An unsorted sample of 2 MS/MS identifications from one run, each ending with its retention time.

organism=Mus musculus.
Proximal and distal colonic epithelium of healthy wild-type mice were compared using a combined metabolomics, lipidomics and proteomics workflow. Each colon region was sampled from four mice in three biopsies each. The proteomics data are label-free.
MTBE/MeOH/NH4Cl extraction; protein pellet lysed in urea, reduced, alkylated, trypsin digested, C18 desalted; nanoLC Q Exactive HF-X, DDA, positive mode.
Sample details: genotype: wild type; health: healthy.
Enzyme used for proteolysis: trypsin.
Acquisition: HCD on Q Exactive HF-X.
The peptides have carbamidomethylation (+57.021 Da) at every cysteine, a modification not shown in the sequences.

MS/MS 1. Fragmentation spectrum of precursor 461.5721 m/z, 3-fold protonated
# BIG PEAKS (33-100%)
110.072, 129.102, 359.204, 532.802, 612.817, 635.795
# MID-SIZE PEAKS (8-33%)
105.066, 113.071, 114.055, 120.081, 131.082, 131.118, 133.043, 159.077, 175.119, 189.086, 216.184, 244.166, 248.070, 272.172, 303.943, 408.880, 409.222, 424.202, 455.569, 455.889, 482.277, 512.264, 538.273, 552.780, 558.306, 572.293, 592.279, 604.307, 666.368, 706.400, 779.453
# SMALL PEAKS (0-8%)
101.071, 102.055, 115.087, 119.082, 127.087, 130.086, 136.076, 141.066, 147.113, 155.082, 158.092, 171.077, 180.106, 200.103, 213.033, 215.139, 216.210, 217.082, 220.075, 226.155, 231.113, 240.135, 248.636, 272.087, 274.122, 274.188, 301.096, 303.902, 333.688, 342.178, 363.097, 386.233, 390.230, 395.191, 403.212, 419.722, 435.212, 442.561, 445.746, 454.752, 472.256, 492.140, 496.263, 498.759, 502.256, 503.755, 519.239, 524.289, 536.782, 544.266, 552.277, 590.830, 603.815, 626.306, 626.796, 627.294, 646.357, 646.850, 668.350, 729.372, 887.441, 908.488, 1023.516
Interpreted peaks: 110.072 -> imm(H), 131.082 -> a2, 133.043 -> imm(C(cam)), 141.066 -> b2-H2O, 158.092 -> y1-NH3, 159.077 -> b2, 175.119 -> y1, 180.106 -> y3^2, 248.636 -> y4^2, 301.096 -> b3-H2O, 342.178 -> y3-NH3, 359.204 -> y3, 408.880 -> y10^3, 442.561 -> y11^3, 455.569 -> precursor-H2O^3, 482.277 -> y8^2, 496.263 -> y4, 519.239 -> internal CTTR, 524.289 -> y9-NH3^2, 532.802 -> y9^2, 552.277 -> b10-H2O^2, 603.815 -> y10-H2O^2, 604.307 -> y10-NH3^2, 612.817 -> y10^2, 706.400 -> y6, 887.441 -> b8
Possible peptides:
  GTCTTRPIHPSR, 0.99
Recorded at 33.3 min

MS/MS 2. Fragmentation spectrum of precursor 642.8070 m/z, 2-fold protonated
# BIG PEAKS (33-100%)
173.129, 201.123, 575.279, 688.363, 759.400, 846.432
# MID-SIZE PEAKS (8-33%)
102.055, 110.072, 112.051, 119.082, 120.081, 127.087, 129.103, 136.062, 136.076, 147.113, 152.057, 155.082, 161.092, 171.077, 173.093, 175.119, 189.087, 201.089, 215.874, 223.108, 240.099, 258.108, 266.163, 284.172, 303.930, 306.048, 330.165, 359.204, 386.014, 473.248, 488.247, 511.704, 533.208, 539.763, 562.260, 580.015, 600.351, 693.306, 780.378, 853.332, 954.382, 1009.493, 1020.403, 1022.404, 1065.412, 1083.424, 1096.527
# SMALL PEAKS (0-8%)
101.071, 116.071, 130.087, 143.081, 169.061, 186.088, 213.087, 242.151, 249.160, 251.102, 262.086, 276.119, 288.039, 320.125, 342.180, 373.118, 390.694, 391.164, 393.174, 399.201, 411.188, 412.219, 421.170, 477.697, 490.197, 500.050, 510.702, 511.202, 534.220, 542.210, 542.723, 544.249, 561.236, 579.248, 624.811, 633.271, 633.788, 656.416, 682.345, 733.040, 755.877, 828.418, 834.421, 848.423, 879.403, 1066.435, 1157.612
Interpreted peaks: 102.055 -> imm(E), 136.076 -> imm(Y), 161.092 -> a2, 171.077 -> b2-H2O, 175.119 -> y1, 189.087 -> b2, 258.108 -> b3-H2O, 276.119 -> b3, 330.165 -> internal LSE, 342.180 -> y3-NH3, 359.204 -> y3, 421.170 -> b4-H2O, 488.247 -> y4, 539.763 -> y10-H2O^2, 575.279 -> y5, 688.363 -> y6, 759.400 -> y7, 828.418 -> y8-H2O, 846.432 -> y8, 1009.493 -> y9, 1096.527 -> y10
Possible peptides:
  TSSYSALSEPSR, 0.99
Recorded at 44.5 min